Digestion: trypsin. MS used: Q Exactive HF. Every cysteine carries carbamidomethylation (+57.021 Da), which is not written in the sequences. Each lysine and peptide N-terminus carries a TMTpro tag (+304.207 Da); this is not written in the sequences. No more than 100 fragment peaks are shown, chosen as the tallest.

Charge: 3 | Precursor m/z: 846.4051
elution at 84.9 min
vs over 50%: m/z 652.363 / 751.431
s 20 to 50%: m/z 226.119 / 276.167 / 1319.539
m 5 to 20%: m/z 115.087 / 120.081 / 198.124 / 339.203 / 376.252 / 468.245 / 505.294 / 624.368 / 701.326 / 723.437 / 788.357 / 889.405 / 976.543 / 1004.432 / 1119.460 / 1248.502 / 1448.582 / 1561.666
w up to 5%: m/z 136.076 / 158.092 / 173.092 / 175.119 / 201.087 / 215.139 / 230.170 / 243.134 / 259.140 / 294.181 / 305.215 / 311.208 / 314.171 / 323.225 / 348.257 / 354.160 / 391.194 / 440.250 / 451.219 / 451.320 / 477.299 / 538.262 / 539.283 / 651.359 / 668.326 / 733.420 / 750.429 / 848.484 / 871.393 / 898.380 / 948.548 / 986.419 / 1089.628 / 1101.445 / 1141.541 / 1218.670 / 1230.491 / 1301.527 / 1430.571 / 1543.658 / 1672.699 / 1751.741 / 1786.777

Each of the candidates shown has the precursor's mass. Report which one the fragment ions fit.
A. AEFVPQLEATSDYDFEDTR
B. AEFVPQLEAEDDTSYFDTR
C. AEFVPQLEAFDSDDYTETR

Answer: B, AEFVPQLEAEDDTSYFDTR.

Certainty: 0.99
Ion assignments:
m/z 175.119: y1
m/z 276.167: y2
m/z 391.194: y3
m/z 538.262: y4
m/z 701.326: y5
m/z 788.357: y6
m/z 889.405: y7
m/z 1004.432: y8
m/z 1119.460: y9
m/z 1248.502: y10
m/z 1319.539: y11
m/z 1448.582: y12
m/z 1561.666: y13
m/z 1786.777: y15
m/z 376.252: b1
m/z 505.294: b2
m/z 652.363: b3
m/z 751.431: b4
m/z 848.484: b5
m/z 976.543: b6
m/z 1089.628: b7
m/z 1218.670: b8
m/z 158.092: y1-NH3
m/z 259.140: y2-NH3
m/z 871.393: y7-H2O
m/z 986.419: y8-H2O
m/z 1101.445: y9-H2O
m/z 1230.491: y10-H2O
m/z 1301.527: y11-H2O
m/z 1430.571: y12-H2O
m/z 1543.658: y13-H2O
m/z 1672.699: y14-NH3
m/z 733.420: b4-H2O
m/z 348.257: a1
m/z 477.299: a2
m/z 624.368: a3
m/z 723.437: a4
m/z 948.548: a6
m/z 173.092: internal EA-CO
m/z 198.124: internal PQ-CO
m/z 201.087: internal EA
m/z 215.139: internal LE-CO
m/z 226.119: internal PQ
m/z 243.134: internal LE
m/z 314.171: internal LEA
m/z 339.203: internal PQL
m/z 468.245: internal PQLE
m/z 539.283: internal PQLEA
m/z 668.326: internal PQLEAE
m/z 120.081: imm(F)
m/z 136.076: imm(Y)
m/z 305.215: intact tag